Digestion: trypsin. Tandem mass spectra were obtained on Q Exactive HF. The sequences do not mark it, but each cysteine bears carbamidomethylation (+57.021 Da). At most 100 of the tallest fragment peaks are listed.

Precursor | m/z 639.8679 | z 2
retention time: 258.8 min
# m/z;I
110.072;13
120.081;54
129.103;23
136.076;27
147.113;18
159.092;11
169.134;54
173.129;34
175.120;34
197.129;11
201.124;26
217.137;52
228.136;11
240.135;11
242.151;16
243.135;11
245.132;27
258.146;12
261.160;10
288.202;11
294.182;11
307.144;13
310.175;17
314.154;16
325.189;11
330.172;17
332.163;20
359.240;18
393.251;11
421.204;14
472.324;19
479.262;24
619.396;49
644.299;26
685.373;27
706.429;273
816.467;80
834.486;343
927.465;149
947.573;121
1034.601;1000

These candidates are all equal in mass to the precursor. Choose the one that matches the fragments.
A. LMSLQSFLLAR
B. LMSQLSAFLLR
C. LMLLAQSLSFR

It's A: LMSLQSFLLAR.

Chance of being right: 99%
Fragment matches: 1034.601 = y9 | 834.486 = y7 | 706.429 = y6 | 947.573 = y8 | 816.467 = y7-H2O | 120.081 = imm(F) | 217.137 = a2 | 619.396 = y5 | 175.120 = y1 | 173.129 = int. SL-CO | 245.132 = b2 | 201.124 = int. SL | 332.163 = b3 | 472.324 = y4 | 359.240 = y3 | 242.151 = int. LQ | 314.154 = b3-H2O | 261.160 = int. FL